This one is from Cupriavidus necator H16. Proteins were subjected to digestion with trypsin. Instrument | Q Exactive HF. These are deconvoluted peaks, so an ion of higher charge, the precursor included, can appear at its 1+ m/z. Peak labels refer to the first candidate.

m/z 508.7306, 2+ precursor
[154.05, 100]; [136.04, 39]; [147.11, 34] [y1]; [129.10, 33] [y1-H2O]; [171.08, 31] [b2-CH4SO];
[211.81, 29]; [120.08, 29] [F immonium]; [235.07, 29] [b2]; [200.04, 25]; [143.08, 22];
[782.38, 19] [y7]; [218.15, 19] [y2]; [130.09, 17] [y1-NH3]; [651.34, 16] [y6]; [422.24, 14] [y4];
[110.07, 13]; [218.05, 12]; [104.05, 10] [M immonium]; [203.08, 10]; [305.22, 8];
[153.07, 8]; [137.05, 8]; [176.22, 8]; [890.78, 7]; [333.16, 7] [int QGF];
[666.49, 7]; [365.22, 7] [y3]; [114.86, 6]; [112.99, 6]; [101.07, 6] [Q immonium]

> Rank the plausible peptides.
SM(+15.99)MTQGFAK [almost certain]

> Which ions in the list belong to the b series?
b2.

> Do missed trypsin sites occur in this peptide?
Missed cleavages: none.